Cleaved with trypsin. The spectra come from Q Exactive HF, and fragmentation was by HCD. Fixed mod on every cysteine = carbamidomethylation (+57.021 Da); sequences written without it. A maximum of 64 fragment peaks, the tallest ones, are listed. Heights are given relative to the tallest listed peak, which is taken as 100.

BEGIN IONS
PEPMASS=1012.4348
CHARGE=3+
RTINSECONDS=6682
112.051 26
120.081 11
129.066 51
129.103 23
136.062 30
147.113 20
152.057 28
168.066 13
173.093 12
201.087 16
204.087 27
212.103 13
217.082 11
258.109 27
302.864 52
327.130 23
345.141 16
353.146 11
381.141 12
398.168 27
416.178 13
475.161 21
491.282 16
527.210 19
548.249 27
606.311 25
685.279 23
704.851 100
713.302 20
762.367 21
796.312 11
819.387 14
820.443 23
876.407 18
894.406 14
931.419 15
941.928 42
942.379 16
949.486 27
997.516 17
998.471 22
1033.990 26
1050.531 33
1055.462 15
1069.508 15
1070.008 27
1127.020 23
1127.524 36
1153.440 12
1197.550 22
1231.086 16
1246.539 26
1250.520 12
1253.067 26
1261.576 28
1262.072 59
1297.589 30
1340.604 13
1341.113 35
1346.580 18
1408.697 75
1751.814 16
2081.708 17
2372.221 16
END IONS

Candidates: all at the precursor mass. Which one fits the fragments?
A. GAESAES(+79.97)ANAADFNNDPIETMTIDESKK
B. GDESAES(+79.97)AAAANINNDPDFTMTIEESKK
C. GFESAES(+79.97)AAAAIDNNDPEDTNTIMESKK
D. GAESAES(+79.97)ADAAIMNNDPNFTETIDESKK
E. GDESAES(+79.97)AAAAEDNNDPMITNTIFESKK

D

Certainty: 99%
Explained peaks: 147.113 y1; 491.282 y4; 606.311 y5; 820.443 y7; 949.486 y8; 1050.531 y9; 1408.697 y12; 704.851 y12^2; 762.367 y13^2; 819.387 y14^2; 1751.814 y15; 876.407 y15^2; 941.928 y16^2; 998.471 y17^2; 1033.990 y18^2; 1069.508 y19^2; 1127.020 y20^2; 129.066 b2; 258.109 b3; 345.141 b4; 416.178 b5; 1153.440 b12; 129.103 y1-18; 1261.576 y23-98^2; 1340.604 y25-98^2; 327.130 b4-18; 398.168 b5-18; 527.210 b6-18; 685.279 b8-98; 942.379 b11-98; 1055.462 b12-98; 173.093 int. AE-28; 201.087 int. AE; 212.103 int. PN; 217.082 int. ES; 475.161 int. MNND; 120.081 immonium F; 1070.008 y19^2+i; 1127.524 y20^2+i; 1262.072 y23-98^2+i; 1341.113 y25-98^2+i